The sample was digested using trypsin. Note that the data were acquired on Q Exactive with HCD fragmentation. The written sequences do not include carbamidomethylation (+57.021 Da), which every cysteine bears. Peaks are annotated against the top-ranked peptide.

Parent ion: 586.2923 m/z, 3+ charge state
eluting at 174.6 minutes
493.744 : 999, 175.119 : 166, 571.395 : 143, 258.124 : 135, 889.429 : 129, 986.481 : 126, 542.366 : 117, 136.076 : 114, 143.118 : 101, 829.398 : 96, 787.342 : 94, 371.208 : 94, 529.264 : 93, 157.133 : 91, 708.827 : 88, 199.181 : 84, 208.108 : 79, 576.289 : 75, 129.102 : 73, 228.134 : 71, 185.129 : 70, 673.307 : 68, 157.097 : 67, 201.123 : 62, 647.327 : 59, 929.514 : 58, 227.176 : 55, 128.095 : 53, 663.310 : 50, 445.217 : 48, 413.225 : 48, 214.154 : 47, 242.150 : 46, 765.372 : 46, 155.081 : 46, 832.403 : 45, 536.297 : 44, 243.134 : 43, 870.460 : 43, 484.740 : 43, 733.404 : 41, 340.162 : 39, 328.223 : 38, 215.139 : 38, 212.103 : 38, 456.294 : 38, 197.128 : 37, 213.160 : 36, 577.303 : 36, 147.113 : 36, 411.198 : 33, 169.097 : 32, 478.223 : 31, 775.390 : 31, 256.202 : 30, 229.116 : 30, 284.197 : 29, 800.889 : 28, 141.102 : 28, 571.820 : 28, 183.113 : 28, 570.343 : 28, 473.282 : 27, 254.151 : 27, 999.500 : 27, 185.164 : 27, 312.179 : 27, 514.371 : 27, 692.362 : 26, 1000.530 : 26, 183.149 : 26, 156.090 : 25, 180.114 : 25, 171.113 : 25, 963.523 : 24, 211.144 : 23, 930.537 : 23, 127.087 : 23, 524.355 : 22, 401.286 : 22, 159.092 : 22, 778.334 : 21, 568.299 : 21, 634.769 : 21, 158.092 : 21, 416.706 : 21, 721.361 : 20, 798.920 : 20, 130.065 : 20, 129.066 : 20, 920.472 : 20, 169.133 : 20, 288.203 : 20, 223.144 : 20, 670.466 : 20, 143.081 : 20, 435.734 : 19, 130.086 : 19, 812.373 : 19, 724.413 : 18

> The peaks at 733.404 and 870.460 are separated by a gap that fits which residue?
The spacing comes out at 137.056. That corresponds to histidine (H), residue mass 137.059.

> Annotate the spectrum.
y1 +R 175.119
y4 +PLA 456.294
y5 +N 570.343
y6 +Y 733.404
y7 +H 870.460
y7²⁺ 435.734
y8 +E 999.500
y10²⁺ +CW 673.307
y11²⁺ +A 708.827
y12²⁺ +L 765.372
y13²⁺ +A 800.889
y14²⁺ +G 829.398
b2 +VG 157.097
b3 +A 228.134
y1-NH3 158.092
a2 129.102
Imm-Y 136.076
Imm-W 159.092

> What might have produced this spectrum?
VGALACWEHYNPLAR, confident, 99%

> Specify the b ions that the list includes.
b2 and b3.

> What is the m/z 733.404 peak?
At m/z 733.404: y6, corresponding to the last 6 residues (YNPLAR), charge 1+.

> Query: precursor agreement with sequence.
The theoretical m/z is 586.2911, which gives an error of +2.0 ppm.